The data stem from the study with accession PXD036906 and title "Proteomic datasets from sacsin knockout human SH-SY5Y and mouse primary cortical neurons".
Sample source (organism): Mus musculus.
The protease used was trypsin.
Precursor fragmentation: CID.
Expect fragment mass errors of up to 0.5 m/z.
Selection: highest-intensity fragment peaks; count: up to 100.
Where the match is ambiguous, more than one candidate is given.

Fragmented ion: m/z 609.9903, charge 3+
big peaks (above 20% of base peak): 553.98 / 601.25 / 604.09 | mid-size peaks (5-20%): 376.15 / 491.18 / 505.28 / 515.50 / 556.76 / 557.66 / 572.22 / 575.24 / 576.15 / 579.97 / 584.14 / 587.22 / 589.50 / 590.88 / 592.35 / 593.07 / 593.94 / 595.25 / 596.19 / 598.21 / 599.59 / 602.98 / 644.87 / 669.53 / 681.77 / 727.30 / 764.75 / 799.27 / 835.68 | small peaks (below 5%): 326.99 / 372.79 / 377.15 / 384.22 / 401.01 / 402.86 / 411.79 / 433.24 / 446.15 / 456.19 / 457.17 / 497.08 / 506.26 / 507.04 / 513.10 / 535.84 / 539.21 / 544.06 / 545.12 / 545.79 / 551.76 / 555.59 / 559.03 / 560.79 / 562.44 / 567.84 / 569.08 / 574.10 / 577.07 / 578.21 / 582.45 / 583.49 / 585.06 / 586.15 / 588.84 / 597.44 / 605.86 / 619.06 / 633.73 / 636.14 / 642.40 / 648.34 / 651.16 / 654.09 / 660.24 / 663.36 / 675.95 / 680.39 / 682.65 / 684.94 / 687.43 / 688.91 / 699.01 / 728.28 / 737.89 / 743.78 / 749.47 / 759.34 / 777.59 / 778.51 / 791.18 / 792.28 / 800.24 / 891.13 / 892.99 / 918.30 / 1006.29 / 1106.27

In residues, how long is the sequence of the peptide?
Residues: 11.

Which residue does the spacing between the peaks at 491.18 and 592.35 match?
Measured gap 101.17 versus residue mass 101.05: a match to threonine (T).

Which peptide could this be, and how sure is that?
[+229.1629]-LIQC[+57.0215]FDTETDK[+229.1629]
Confidence in the match: almost certain
Other contenders: -

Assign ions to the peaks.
{"y1": 376.15, "y1 13C": 377.15, "y2": 491.18, "b7^2+": 553.98, "y3-NH3": 575.24, "y3": 592.35, "parent-H2O^3+": 604.09, "b9^2+": 669.53}

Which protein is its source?
Kelch repeat and BTB domain-containing protein 4 (Kbtbd4, Q8R179), residues 415 to 425.

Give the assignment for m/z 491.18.
At m/z 491.18: y2, corresponding to the last 2 residues (DK), charge 1+.